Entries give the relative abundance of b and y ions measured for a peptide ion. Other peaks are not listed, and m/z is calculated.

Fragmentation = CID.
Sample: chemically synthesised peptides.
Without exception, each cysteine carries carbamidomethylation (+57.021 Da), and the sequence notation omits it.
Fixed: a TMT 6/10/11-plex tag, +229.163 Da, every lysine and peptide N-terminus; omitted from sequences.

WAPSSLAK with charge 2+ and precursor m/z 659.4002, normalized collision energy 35
376.2757 ... 12 <y1>
416.2495 ... 45 <b1>
447.3128 ... 12 <y2>
487.2866 ... 55 <b2>
560.3969 ... 5 <y3>
647.4290 ... 5 <y4>
671.3714 ... 2 <b4>
734.4610 ... 6 <y5>
758.4034 ... 4 <b5>
831.5137 ... 100 <y6>
871.4875 ... 6 <b6>
902.5508 ... 42 <y7>
942.5247 ... 7 <b7>

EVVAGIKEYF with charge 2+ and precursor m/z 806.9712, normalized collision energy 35
359.2128 ... 39 <b1>
458.1922 ... 41 <y3>
528.8000 ... 2 <y7++>
557.3496 ... 45 <b3>
578.3787 ... 37 <b7++>
627.8684 ... 2 <y9++>
628.3867 ... 42 <b4>
642.9000 ... 100 <b8++>
685.4082 ... 23 <b5>
724.4317 ... 89 <b9++>
815.4501 ... 26 <y4>
928.5341 ... 10 <y5>
985.5556 ... 49 <y6>
1056.5928 ... 54 <y7>
1155.6611 ... 40 <y8>
1254.7295 ... 25 <y9>

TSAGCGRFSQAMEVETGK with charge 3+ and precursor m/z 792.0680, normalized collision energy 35
331.2179 ... 7 <b1>
376.2757 ... 16 <y1>
418.2499 ... 7 <b2>
433.2972 ... 24 <y2>
460.2345 ... 11 <b7++>
489.2870 ... 9 <b3>
533.7687 ... 4 <b8++>
534.3448 ... 51 <y3>
546.3085 ... 7 <b4>
547.2917 ... 4 <y8++>
577.2847 ... 7 <b9++>
641.3140 ... 20 <b10++>
654.8370 ... 2 <y10++>
663.3875 ... 56 <y4>
676.8326 ... 29 <b11++>
706.3391 ... 9 <b5>
728.3712 ... 27 <y11++>
742.3528 ... 49 <b12++>
762.4559 ... 62 <y5>
763.3606 ... 33 <b6>
806.8741 ... 100 <b13++>
834.9325 ... 4 <y13++>
856.4083 ... 38 <b14++>
891.4985 ... 24 <y6>
914.9478 ... 2 <y14++>
919.4617 ... 4 <b7>
920.9296 ... 73 <b15++>
943.4586 ... 22 <y15++>
971.4534 ... 20 <b16++>
978.9771 ... 16 <y16++>
999.9642 ... 11 <b17++>
1022.5389 ... 58 <y7>
1093.5760 ... 16 <y8>
1153.5621 ... 4 <b9>
1281.6207 ... 4 <b10>
1308.6666 ... 4 <y10>
1352.6578 ... 4 <b11>
1455.7351 ... 4 <y11>
1483.6984 ... 2 <b12>
1612.7410 ... 2 <b13>

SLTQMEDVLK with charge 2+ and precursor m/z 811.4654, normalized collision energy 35
317.2022 ... 17 <b1>
376.2757 ... 41 <y1>
430.2863 ... 17 <b2>
489.3598 ... 27 <y2>
531.3340 ... 16 <b3>
588.4282 ... 88 <y3>
659.3926 ... 30 <b4>
703.4551 ... 30 <y4>
790.4330 ... 21 <b5>
832.4977 ... 22 <y5>
919.4756 ... 26 <b6>
963.5382 ... 33 <y6>
1034.5026 ... 100 <b7>
1091.5968 ... 11 <y7>
1133.5710 ... 31 <b8>
1192.6445 ... 27 <y8>
1246.6550 ... 25 <b9>
1305.7285 ... 12 <y9>